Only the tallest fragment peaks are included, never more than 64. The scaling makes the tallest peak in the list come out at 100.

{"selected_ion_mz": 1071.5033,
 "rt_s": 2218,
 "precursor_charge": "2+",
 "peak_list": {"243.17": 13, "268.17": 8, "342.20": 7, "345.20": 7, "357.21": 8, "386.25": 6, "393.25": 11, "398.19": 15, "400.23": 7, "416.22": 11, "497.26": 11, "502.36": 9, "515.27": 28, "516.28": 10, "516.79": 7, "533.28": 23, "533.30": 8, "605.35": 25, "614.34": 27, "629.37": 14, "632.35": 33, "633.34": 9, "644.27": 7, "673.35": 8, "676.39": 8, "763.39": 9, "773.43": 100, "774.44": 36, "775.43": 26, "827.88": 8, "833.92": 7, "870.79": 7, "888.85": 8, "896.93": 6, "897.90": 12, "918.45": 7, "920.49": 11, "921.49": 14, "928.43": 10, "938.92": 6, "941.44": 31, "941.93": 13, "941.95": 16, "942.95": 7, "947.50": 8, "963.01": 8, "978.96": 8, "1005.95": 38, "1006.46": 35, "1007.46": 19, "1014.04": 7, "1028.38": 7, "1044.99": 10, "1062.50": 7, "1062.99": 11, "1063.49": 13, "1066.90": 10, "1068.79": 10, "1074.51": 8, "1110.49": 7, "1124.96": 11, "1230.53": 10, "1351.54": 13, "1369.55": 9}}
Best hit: ASSSTVVMQDESFPACKIEL
Probability correct: 99%
Molecular formula: C91H148N22O33S2
Mass error: -4.7 ppm
Intensity explained: 55%
Bonds covered: 11 of 19
From protein: Microtubule-associated protein 1B (MAP1B, P46821)
Order not fixed by the main ion series: A1-V6, Q9-D10, E11-S12, K17-I18
Fragment ions: y2-H2O = 243.17 | y3-NH3 = 357.21 | b5-H2O = 416.22 | y4 = 502.36 | b6-H2O = 515.27 | b6-H2O 13C = 516.28 | b6 = 533.28 | y5 = 605.35 | b7-H2O = 614.34 | b7 = 632.35 | b7 13C = 633.34 | y6 = 676.39 | b8 = 763.39 | y7 = 773.43 | y7 13C = 774.44 | y8 = 920.49 | b18²⁺ = 941.44 | b19²⁺ = 1005.95 | b10 = 1006.46 | precursor-H2O²⁺ = 1062.50 | b13-H2O = 1351.54 | b13 = 1369.55

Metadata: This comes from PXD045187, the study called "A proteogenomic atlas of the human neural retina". Source species: Homo sapiens. Digestion of the proteins employed chymotrypsin. These spectra were measured on timsTOF Pro 2. Fragment masses are of low resolution, good to about 0.5 m/z.